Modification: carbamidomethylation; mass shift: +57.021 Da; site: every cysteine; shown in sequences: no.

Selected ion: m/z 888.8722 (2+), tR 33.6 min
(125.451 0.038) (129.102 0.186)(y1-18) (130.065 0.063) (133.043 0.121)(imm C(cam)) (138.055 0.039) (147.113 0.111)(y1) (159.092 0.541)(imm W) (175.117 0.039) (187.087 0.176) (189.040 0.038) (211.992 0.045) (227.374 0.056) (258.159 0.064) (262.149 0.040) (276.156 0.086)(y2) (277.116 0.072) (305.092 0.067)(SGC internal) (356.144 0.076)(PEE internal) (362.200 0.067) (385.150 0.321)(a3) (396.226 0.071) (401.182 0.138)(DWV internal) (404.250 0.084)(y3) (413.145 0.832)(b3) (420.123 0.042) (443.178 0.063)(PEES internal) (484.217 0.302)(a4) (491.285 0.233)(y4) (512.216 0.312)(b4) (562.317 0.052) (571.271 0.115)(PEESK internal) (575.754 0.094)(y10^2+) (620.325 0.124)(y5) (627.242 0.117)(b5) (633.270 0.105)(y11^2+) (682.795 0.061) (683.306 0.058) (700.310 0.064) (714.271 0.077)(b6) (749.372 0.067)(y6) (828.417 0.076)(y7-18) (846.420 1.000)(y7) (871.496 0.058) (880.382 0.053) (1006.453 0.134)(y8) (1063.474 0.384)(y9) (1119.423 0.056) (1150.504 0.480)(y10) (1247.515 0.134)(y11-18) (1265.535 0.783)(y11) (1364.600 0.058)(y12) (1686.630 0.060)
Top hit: [Gln->pyro-Glu]-QDWVDSGCPEESKEK - near certain, 99%
PTMs: cyclisation to pyroglutamate on the N-terminus
Mass error: -0.6 ppm
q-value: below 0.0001
Source protein: Plexin domain-containing protein 2 (PLXDC2, Q6UX71)
Protein positions: 364-378
Protein's organism: Homo sapiens

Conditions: Sample: Homo sapiens. Sample details: strain: ARPE-19; material: late endosomes; genotype: wild type. Proteolysis: trypsin. Acquisition instrument: Q Exactive HF.